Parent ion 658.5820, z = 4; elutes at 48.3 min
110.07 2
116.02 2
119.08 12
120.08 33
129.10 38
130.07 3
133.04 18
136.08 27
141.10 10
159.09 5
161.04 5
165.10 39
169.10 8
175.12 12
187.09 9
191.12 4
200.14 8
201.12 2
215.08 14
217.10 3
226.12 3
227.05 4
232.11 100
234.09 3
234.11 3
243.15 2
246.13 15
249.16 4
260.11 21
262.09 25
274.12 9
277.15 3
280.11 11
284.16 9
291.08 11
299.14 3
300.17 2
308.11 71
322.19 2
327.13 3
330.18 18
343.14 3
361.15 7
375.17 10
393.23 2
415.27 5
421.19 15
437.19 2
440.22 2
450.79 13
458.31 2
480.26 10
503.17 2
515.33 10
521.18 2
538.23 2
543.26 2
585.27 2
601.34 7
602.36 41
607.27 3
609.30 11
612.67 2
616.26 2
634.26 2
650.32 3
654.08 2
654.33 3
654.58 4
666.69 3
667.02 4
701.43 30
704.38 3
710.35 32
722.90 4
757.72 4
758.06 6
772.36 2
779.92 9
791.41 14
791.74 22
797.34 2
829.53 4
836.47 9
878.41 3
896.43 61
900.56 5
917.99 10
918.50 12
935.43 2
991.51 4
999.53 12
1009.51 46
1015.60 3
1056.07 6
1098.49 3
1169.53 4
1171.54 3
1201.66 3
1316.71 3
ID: C[+57.0215]VTC[+57.0215]IYYLNKDWDAKVSGGILR
Conf.: very high, 99%
Calculated mass: 2630.2985 Da | Matched intensity: 44% | Organism: Homo sapiens | Measured neutral mass: 2630.299 Da | Order not fixed by the main ion series: C1-V2, G19-L21
Assigned peaks:
133.04  a1
136.08  imm. Y
159.09  imm. W
175.12  y1
232.11  a2
260.11  b2
343.14  b3-H2O
361.15  b3
375.17  int(TC[+57.0215]I)
415.27  y8 2+
437.19  int(C[+57.0215]IY)
440.22  int(IYY)
450.79  y9 2+
458.31  y4
503.17  b4-H2O
515.33  y5
521.18  b4
538.23  int(TC[+57.0215]IY)
601.34  y11 2+
602.36  y6
616.26  b5-H2O
654.08  precursor-H2O 4+
654.33  precursor-NH3 4+
654.58  precursor-NH3 4+ iso1
666.69  y17 3+
667.02  y17 3+ iso1
701.43  y7
704.38  y18 3+
722.90  y13 2+
757.72  y19 3+
758.06  y19 3+ iso1
779.92  y14 2+
791.41  y20 3+
791.74  y20 3+ iso1
829.53  y8
836.47  y15 2+
900.56  y9
917.99  y16 2+
918.50  y16 2+ iso1
999.53  y17 2+
1015.60  y10
1056.07  y18 2+
1201.66  y11
1316.71  y12

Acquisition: The sample under study is from Homo sapiens. The sample: strain: HEK293T; medium: DMEM with 10% fetal calf serum and 2 mM glutamine; method: Q Exactive, HCD, label-free. The sample was digested using trypsin. Fragmentation was done with HCD.